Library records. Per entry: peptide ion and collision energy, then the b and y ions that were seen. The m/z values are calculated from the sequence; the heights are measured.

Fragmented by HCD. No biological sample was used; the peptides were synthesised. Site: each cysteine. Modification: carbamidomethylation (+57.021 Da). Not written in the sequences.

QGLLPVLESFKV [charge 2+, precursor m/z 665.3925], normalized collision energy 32
186.0873	27	b(2)
246.1812	15	y(2)
299.1714	85	b(3)
393.2496	4	y(3)
412.2554	6	b(4)
459.7684	18	y(8)++
480.2816	11	y(4)
609.3243	12	y(5)
722.4083	17	y(6)
821.4767	6	y(7)
918.5295	100	y(8)
1031.6135	15	y(9)
1144.6976	4	y(10)
1201.7191	3	y(11)

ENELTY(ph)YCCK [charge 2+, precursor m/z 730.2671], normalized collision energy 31
147.1128	15	y(1)
244.0928	21	b(2)
307.1435	27	y(2)
373.1354	22	b(3)
467.1741	28	y(3)
487.6610	12	y(6)++
544.2031	9	y(7)++
630.2374	37	y(4)
873.2671	47	y(5)
974.3148	100	y(6)
1087.3988	37	y(7)
1216.4414	9	y(8)

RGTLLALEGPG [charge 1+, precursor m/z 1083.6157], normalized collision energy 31
173.0921	3	y(2)
214.1299	2	b(2)
230.1135	4	y(3)
315.1775	5	b(3)
359.1561	2	y(4)
428.2616	5	b(4)
541.3456	7	b(5)
612.3828	6	b(6)
656.3614	2	y(7)
725.4669	9	b(7)
854.5094	100	b(8)
911.5309	14	b(9)
1008.5837	3	b(10)

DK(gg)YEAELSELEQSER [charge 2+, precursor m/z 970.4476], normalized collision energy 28
175.1190	10	y(1)
304.1616	5	y(2)
358.1721	40	b(2)
391.1936	19	y(3)
519.2521	25	y(4)
521.2354	46	b(3)
648.2947	32	y(5)
650.2780	25	b(4)
721.3151	24	b(5)
761.3788	30	y(6)
850.3577	26	b(6)
890.4214	31	y(7)
912.9341	12	y(14)++
963.4418	30	b(7)
977.4534	100	y(8)
1050.4739	10	b(8)
1090.5375	72	y(9)
1179.5165	7	b(9)
1219.5801	62	y(10)
1290.6172	76	y(11)
1292.6005	9	b(10)
1419.6598	60	y(12)
1421.6431	5	b(11)
1549.7017	4	b(12)
1582.7231	62	y(13)

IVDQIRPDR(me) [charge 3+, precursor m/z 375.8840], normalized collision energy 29
189.1346	15	y(1)
213.1598	3	b(2)
335.7034	3	y(5)++
399.7327	35	y(6)++
401.2143	11	y(3)
457.2462	81	y(7)++
506.7803	100	y(8)++

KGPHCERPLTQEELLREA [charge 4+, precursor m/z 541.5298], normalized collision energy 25
210.6213	3	b(4)++
244.6450	6	y(4)++
301.1870	15	y(5)++
365.7083	5	y(6)++
375.1987	34	y(3)
392.8696	7	b(10)+++
430.2296	10	y(7)++
435.5558	22	b(11)+++
478.5700	46	b(12)+++
488.2827	100	y(4)
521.5842	41	b(13)+++
538.2769	12	b(9)++
559.2789	3	b(14)+++
588.8008	35	b(10)++
601.3668	96	y(5)
649.0073	5	b(16)+++
652.8300	72	b(11)++
679.0057	9	y(17)+++
692.0215	6	b(17)+++
717.3513	78	b(12)++
730.4094	52	y(6)
781.8726	86	b(13)++
838.4147	19	b(14)++
859.4520	27	y(7)
872.4384	4	y(14)++

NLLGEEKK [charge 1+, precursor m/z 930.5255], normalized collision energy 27
228.1343	24	b(2)
275.2078	33	y(2)
341.2183	40	b(3)
404.2504	70	y(3)
527.2824	36	b(5)
590.3144	100	y(5)
656.3250	80	b(6)
703.3985	81	y(6)
784.4199	73	b(7)